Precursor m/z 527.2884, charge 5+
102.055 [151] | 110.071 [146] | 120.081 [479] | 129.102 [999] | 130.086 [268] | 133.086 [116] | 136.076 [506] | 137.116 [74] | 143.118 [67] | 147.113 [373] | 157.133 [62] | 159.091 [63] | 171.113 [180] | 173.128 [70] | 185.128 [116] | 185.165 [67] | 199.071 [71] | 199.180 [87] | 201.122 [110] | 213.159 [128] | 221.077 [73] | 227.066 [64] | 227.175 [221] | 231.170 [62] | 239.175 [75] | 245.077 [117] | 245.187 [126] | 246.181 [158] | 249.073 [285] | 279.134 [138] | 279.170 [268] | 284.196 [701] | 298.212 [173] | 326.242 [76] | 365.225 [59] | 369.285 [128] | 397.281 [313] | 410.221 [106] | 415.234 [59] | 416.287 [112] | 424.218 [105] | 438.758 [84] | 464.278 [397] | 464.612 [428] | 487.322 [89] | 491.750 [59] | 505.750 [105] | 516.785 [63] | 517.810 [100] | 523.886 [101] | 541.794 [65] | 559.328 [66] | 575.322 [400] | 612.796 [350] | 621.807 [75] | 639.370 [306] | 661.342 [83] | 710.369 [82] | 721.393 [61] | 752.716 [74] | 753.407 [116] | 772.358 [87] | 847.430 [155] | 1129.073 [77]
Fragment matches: y1+ +K (147.113), y2+ +V (246.181), y4+ +GL (416.287), y5+ +A (487.322), y9++ (517.810), y10++ +D (575.322), y11++ +K (639.370), y12+++ +L (464.278), y18+++ (721.393), b2+ +ED (245.077), b10++ (621.807), y1-H2O+ (129.102), y1-NH3+ (130.086), b2-H2O+ (227.066), b6-H2O+ (710.369), b7-H2O+ (847.430), b7-H2O++ (424.218), b8-H2O++ (505.750), b10-H2O++ (612.796), b19-NH3++ (1129.073), a1+ (102.055), prec-NH3^5 (523.886), int. GL-CO (143.118), int. GL (171.113), int. LV-CO (185.165), int. LL-CO (199.180), int. LV (213.159), int. LL (227.175), imm(H) (110.071), imm(F) (120.081), imm(Y) (136.076), y12+++ iso1 (464.612)
Candidate: EDLLKEHYVDLKDRPFFAGLVK 90%
Modified residues: none; Elemental formula: C123H190N30O34; Precursor error: -0.2 ppm; Protein match: Nucleoside diphosphate kinase A (NME1, P15531); Protein positions: 45-66; Organism: Homo sapiens; Measured neutral mass: 2631.406 Da

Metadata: The material is from Homo sapiens. Recorded for this sample: material: cell lysate; method: SILAC, Q Exactive; silac pair: MCF-10A vs MCF-7. Ions fragmented via HCD.